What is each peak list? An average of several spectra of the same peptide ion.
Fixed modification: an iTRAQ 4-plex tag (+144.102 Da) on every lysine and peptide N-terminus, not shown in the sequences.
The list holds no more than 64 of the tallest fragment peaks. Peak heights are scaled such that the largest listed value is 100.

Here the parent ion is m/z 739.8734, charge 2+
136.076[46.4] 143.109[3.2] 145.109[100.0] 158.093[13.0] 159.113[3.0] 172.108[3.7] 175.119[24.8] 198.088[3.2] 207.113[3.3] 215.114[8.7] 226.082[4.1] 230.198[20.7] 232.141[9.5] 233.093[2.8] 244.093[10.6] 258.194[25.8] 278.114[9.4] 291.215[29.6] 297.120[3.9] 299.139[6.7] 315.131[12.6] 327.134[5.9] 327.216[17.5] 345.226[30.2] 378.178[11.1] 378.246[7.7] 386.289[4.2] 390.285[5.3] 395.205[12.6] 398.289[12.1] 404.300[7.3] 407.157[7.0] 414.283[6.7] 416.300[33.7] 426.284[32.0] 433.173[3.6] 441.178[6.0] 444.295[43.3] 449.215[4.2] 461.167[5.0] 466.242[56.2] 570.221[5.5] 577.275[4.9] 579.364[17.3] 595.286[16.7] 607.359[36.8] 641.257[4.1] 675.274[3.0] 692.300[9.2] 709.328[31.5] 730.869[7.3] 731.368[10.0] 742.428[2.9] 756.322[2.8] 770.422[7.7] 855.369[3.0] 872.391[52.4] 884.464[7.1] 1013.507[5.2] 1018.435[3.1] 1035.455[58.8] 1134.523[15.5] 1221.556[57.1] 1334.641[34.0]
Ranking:
1. ISVYYNEAYGR: 0.99
Mods: only the fixed ones; Formula: C65[13C]3H99N16[15N]O20; Monoisotopic mass: 1477.7323 Da; Intensity explained: 86%; Cleavages seen: 10 of 10
Interpreted peaks:
175.119 y1
232.141 y2
395.205 y3
466.242 y4
595.286 y5
709.328 y6
872.391 y7
1035.455 y8
1134.523 y9
1221.556 y10
258.194 b1
345.226 b2
444.295 b3
607.359 b4
770.422 b5
884.464 b6
1013.507 b7
158.093 y1-NH3
215.114 y2-NH3
378.178 y3-NH3
449.215 y4-NH3
577.275 y5-H2O
692.300 y6-NH3
855.369 y7-NH3
1018.435 y8-NH3
327.216 b2-H2O
426.284 b3-H2O
230.198 a1
416.300 a3
579.364 a4
742.428 a5
730.869 p-H2O++
731.368 p-NH3++
226.082 int. NE-H2O
244.093 int. NE
278.114 int. YN
297.120 int. NEA-H2O
299.139 int. YY-CO
315.131 int. NEA
327.134 int. YY
407.157 int. YNE
441.178 int. YYN
570.221 int. YYNE
136.076 imm. Y
145.109 cleaved tag

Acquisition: Sample: Plasmodium falciparum. The spectra were recorded with HCD fragmentation.